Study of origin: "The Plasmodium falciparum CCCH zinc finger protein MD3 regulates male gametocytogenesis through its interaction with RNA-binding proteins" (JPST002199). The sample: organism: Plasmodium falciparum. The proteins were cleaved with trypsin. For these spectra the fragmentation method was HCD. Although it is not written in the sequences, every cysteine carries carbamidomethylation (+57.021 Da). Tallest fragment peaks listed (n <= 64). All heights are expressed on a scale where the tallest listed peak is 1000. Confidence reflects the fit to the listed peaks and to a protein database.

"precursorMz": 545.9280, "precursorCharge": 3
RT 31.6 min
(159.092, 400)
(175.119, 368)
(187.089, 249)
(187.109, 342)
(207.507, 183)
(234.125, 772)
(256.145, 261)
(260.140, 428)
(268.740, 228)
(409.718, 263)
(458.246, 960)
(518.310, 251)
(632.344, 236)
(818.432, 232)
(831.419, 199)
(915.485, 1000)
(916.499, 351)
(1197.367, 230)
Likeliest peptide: NFTWGDPWNKNTR
Confidence: 0.90
Other contenders: -
Mods: none
Chemical formula: C74H102N22O21
Calculated mass: 1634.7590 Da
Share of listed intensity explained: 64%
Cleavages seen: 5 of 12
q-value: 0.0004
Observed mass: 1634.762 Da
Peak annotations: 175.119 y1+ | 518.310 y4+ | 632.344 y5+ | 818.432 y6+ | 409.718 y6++ | 915.485 y7+ | 458.246 y7++ | 234.125 a2+ | 159.092 imm. W